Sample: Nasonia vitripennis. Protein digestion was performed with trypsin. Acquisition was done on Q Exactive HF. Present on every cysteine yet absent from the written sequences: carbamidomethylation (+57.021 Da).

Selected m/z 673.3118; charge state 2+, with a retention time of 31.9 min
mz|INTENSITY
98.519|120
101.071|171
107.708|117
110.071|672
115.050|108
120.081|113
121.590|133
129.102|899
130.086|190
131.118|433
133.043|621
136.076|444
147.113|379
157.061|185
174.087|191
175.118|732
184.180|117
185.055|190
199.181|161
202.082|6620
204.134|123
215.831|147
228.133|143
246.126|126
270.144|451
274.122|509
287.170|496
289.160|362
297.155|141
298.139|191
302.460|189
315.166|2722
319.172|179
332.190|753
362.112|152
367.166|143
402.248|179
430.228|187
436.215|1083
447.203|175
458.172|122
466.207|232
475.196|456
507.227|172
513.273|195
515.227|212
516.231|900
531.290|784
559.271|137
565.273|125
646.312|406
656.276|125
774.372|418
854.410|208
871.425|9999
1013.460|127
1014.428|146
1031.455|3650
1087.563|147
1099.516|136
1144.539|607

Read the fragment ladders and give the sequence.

The precursor at m/z 673.3118 with charge 2+ has a neutral mass of 1344.609 Da.

Start at 19.018 (water plus a proton) and follow the y series from the C-terminus:
y1 175.118: +156.100 = R
y2 289.160: +114.042 = N
y3 402.248: +113.088 = L/I
y4 531.290: +129.042 = E
y5 646.312: +115.022 = D
y6 774.372: +128.060 = Q
y7 871.425: +97.053 = P
y8 1031.455: +160.030 = C(+57.02)
y9 1144.539: +113.084 = L/I
How far from the last y ion to MH+? 201.08 = a mass that would fit N + S

b series, N-terminal end first, starting from the mass of a proton (1.007):
b2 202.082: +201.075 = a mass that would fit N + S
b3 315.166: +113.084 = L/I
b4 475.196: +160.030 = C(+57.02)

Result: (201.075 Da)LCPQDELNR, incomplete where a mass is shown. Read L as L or I.

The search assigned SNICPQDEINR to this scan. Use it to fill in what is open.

201.075: SN, 201.075 by calculation
Total: 1344.609 Da calculated, 1344.609 Da from the precursor.

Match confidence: high
Explained peaks:
Q immonium	101.071
C(cam) immonium	133.043
a2	174.087
y1	175.118
b2-17	185.055
b2	202.082
internal NI	228.133
internal IC-28	246.126
internal IC	274.122
a3	287.170
y2	289.160
b3-18	297.155
b3-17	298.139
b3	315.166
y3	402.248
y7^2	436.215
a4	447.203
b4-17	458.172
b4	475.196
y8-18^2	507.227
y4-18	513.273
y8^2	516.231
y4	531.290
y5	646.312
y6	774.372
y7	871.425
y8-17	1014.428
y8	1031.455
y9	1144.539